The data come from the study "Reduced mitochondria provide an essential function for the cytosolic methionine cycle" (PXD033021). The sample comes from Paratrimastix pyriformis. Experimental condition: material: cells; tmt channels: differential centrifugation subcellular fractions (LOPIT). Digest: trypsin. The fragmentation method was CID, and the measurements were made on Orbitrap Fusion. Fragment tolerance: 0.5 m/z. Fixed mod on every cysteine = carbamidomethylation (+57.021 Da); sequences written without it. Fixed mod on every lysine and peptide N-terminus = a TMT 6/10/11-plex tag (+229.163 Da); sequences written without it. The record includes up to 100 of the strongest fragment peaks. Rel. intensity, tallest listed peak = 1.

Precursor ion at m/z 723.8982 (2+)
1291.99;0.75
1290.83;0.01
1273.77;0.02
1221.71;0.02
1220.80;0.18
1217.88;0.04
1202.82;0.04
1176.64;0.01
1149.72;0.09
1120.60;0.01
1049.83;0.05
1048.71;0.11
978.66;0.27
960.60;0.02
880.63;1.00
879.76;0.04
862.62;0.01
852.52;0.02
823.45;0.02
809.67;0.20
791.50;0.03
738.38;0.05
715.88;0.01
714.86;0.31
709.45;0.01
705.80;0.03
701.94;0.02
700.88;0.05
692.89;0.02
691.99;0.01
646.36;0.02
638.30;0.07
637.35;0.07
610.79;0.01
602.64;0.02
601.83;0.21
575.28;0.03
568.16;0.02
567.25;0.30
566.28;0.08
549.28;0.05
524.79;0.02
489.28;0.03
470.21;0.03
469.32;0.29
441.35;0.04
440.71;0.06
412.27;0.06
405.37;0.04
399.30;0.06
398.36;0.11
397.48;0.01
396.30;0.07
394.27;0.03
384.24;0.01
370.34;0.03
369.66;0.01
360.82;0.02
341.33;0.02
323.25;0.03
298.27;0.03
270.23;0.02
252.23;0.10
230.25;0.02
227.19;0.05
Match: PAAPATAAPATAAH (prob. 0.99)
Mods: only the fixed ones | Chemical formula: C61[13C]4H104N17[15N]O19 | Calculated monoisotopic mass: 1445.7830 Da | Matched intensity: 74% | Bond coverage: 11 of 13 | Taxon: Paratrimastix pyriformis | Neutral mass: 1445.782 Da | Order not fixed by the main ion series: P1-A2, P9-A10
Annotation:
227.19  y2+
298.27  y3+
370.34  a2+
398.36  b2+
469.32  b3+
566.28  b4+
567.25  y6+
568.16  y6+ iso1
637.35  b5+
714.86  prec-H2O++
738.38  b6+
791.50  b7-H2O+
809.67  b7+
862.62  b8-H2O+
880.63  b8+
978.66  y11+
1048.71  b10+
1049.83  b10+ iso1
1149.72  b11+
1202.82  b12-H2O+
1220.80  b12+
1221.71  b12+ iso1
1291.99  b13+